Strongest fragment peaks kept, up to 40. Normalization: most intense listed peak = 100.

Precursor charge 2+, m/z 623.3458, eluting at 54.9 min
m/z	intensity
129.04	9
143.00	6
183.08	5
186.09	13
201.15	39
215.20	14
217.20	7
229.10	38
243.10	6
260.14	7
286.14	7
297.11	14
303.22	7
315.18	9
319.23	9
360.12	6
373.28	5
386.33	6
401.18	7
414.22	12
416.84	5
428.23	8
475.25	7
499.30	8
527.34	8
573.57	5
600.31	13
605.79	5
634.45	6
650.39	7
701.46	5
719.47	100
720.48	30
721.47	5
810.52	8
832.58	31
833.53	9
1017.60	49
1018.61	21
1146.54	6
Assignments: 319.23 y3 +TAK; 475.25 y5 +GV; 719.47 y7 +PF; 832.58 y8 +L; 416.84 y8++; 1017.60 y10 +GQ; 1146.54 y11 +E; 229.10 b2 +VE; 286.14 b3 +G; 414.22 b4 +Q; 527.34 b5 +L; 129.04 y1-H2O; 401.18 y4-NH3; 701.46 y7-H2O; 810.52 b8-H2O; 201.15 a2; 386.33 a4; 499.30 a5; 720.48 y7 isotope; 833.53 y8 isotope; 1018.61 y10 isotope
Assignment: VEGQLPFGVTAK
Chance of being right: 99%
Next best: nothing close
PTMs: none
Chemical formula: C57H92N14O17
Backbone bonds with an ion: 7 of 11
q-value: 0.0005
Observed mass: 1244.677 Da
Peptide ends: one end was not made by the enzyme
Order taken from the database: P6-F7, G8-V9, T10-K12

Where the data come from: Enzyme: trypsin. Mass spectrometer Orbitrap Fusion, fragmentation HCD. The fragment scans are low resolution (about ±0.5 m/z).